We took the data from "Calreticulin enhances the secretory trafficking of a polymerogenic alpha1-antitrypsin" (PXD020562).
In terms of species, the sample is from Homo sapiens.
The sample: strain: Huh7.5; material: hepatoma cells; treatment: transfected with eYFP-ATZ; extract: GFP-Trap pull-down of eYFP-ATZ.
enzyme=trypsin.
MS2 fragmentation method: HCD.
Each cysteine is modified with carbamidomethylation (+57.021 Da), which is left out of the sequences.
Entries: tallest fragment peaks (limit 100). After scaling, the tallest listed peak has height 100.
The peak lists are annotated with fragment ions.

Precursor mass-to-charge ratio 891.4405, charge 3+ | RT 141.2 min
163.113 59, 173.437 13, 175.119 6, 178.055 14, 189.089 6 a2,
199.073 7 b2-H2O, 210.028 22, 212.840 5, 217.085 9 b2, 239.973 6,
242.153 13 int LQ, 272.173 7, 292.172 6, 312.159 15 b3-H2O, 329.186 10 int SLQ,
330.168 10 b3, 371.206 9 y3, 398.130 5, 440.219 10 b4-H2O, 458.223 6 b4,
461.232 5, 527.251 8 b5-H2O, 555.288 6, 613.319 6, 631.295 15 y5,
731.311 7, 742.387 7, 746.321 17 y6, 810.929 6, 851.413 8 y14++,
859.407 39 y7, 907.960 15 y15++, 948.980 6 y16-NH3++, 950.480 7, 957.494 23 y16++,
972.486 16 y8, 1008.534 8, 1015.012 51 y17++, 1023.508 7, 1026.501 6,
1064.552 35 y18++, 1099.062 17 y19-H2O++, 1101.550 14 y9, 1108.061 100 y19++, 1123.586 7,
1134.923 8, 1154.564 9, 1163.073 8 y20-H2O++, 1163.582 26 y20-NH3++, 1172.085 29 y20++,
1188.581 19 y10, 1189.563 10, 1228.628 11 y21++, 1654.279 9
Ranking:
1. ESLQSVDVLREEVSEILDEMSHK (near certain, 99%)
Modified residues: none
Calculated mass: 2671.3011 Da
Matched intensity: 69%
Source protein: Dihydroxyacetone phosphate acyltransferase (GNPAT, O15228)
Protein positions: 91-113
Organism: Homo sapiens
Residues whose order the peaks leave open: E1-S2, R10-V13, E19-M20, S21-K23